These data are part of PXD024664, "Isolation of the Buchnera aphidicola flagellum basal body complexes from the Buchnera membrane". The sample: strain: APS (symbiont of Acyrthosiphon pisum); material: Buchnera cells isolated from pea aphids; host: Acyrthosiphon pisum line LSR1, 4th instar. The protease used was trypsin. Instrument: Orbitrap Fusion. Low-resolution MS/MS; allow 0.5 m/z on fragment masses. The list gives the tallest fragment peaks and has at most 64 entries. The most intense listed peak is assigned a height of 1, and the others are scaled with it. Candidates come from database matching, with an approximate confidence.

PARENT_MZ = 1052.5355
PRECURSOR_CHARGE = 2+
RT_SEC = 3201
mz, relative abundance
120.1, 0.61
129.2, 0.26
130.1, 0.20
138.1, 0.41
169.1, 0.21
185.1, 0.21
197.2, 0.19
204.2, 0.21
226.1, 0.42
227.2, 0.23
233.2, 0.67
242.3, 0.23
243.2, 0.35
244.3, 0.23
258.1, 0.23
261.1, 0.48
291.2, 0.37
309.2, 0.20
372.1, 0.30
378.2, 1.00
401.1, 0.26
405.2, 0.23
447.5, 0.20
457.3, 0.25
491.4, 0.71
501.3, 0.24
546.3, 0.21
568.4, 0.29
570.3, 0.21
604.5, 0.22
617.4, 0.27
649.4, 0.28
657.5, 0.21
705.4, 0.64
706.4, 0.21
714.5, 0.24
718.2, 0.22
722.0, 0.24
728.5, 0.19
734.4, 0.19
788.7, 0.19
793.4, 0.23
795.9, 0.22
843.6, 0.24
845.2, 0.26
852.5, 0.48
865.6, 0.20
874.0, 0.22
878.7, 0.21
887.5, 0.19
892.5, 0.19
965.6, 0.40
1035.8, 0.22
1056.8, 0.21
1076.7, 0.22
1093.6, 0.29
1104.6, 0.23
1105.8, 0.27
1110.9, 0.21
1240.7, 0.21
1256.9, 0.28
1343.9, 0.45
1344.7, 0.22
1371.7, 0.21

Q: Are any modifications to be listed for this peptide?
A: No, nothing to report.

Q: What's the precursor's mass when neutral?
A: 2103.056 Da, found by subtracting 1.00728 from the m/z and multiplying the difference by 2.

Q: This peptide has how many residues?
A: A total of 18 residues.

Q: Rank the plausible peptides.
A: FLNQEESYQLFTLISSGK
ID confidence: 0.99
Also possible: none

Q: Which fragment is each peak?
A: 378.2 (y4), 491.4 (y5), 233.2 (a2), 705.4 (y7), 261.1 (b2), 852.5 (y8), 1343.9 (y12), 965.6 (y9), 291.2 (y3), 243.2 (b2-H2O), 1093.6 (y10), 604.5 (y6), 706.4 (y7+i), 204.2 (y2), 865.6 (y15(2+))